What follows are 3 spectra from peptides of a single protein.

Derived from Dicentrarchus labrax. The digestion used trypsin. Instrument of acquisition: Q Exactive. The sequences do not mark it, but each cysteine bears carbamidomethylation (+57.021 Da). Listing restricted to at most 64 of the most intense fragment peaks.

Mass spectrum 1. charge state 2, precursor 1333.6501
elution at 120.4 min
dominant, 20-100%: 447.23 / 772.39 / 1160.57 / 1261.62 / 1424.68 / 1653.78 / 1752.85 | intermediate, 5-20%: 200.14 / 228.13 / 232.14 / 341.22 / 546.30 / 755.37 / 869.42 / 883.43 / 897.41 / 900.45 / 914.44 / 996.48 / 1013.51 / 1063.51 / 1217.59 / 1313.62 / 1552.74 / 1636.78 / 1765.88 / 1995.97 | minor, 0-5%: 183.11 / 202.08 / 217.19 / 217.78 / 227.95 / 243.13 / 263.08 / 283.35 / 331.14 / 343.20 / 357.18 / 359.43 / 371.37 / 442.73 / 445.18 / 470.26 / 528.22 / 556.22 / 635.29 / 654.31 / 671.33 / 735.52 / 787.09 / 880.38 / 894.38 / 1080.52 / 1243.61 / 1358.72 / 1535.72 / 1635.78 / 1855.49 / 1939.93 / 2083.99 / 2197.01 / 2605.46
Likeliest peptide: NLLENSGWVTQYTPYQPEVSQGR, probability 99%
Matched peaks: y2 (232.14), y4 (447.23), y5 (546.30), y7 (772.39), y8 (900.45), y9 (1063.51), y10 (1160.57), y11 (1261.62), y12 (1424.68), y13 (1552.74), y14 (1653.78), y15 (1752.85), y17 (1995.97), b2 (228.13), b3 (341.22), b4 (470.26), b6 (671.33), b8 (914.44), b9 (1013.51), y7-NH3 (755.37), y8-NH3 (883.43), y11-H2O (1243.61), y13-NH3 (1535.72), y14-H2O (1635.78), b6-NH3 (654.31), b8-NH3 (897.41), b9-NH3 (996.48), a2 (200.14), internal-NS (202.08), internal-LE (243.13), internal-SGW (331.14), internal-LEN (357.18), internal-NSGW (445.18), y14-H2O+i (1636.78)

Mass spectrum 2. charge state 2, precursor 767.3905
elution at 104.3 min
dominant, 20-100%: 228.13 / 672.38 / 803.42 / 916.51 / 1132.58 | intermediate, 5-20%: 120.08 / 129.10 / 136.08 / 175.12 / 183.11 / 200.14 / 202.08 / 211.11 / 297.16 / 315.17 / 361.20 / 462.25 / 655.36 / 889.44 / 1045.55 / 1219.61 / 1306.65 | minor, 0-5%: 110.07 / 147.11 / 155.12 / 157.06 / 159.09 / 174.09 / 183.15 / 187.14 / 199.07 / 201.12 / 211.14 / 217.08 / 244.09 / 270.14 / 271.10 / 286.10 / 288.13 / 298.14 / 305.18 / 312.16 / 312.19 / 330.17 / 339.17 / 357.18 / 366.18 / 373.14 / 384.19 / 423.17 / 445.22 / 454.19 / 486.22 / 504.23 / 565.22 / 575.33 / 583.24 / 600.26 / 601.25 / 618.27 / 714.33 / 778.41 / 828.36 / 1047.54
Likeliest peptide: LNSSSELMPITWR, probability 99%
Matched peaks: y1 (175.12), y2 (361.20), y3 (462.25), y4 (575.33), y5 (672.38), y6 (803.42), y7 (916.51), y8 (1045.55), y9 (1132.58), y10 (1219.61), y11 (1306.65), b2 (228.13), b3 (315.17), b6 (618.27), y3-NH3 (445.22), y5-NH3 (655.36), b2-NH3 (211.11), b3-H2O (297.16), b3-NH3 (298.14), b4-H2O (384.19), b6-H2O (600.26), b6-NH3 (601.25), b7-NH3 (714.33), a2 (200.14), internal-NS-CO (174.09), internal-PI-CO (183.15), internal-SE-H2O (199.07), internal-NS (202.08), internal-PI (211.14), internal-SE (217.08), internal-TW (288.13), internal-SEL-H2O (312.16), internal-PIT (312.19), internal-SEL (330.17), imm. W (159.09)

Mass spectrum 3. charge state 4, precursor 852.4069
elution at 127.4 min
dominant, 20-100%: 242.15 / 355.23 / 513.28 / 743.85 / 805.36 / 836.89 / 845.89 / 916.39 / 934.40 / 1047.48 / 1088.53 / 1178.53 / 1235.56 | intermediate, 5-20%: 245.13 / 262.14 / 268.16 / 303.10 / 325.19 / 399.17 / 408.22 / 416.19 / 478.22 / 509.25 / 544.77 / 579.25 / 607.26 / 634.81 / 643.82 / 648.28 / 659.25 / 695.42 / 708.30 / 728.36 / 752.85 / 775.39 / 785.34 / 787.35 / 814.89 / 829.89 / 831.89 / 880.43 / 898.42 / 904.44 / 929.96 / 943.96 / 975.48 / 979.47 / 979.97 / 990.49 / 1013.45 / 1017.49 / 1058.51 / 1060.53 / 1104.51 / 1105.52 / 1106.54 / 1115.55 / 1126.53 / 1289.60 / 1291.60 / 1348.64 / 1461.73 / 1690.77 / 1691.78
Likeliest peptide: RLQDYGFHAPTMSWPVAGTLMIEPTESEDK, probability 99%
Matched peaks: y2 (262.14), y4 (478.22), y5 (607.26), y6 (708.30), y7 (805.36), y8 (934.40), y9 (1047.48), y10 (1178.53), y11 (1291.60), b4 (513.28), b7 (880.43), b8 (1017.49), b8^2 (509.25), b9 (1088.53), b9^2 (544.77), b11^2 (643.82), b13^2 (752.85), b14 (1690.77), b14^2 (845.89), b16^2 (943.96), b17^2 (979.47), b19^2 (1058.51), y7-H2O (787.35), y8-H2O (916.39), b11-H2O^2 (634.81), b13-H2O^2 (743.85), b14-H2O^2 (836.89), b20-NH3^2 (1106.54), a9 (1060.53), internal-LQ (242.15), internal-LM (245.13), internal-PVA (268.16), internal-PVAG (325.19), internal-PTESED (659.25), b17^2+i (979.97), b14+i (1691.78)

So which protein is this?
Glycine cleavage system P protein (gldc, A0A8C4I757).

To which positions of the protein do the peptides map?
NLLENSGWVTQYTPYQPEVSQGR (161-183), LNSSSELMPITWR (573-585), RLQDYGFHAPTMSWPVAGTLMIEPTESEDK (895-924).

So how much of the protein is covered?
In residues: 66 of 1030, or 6%.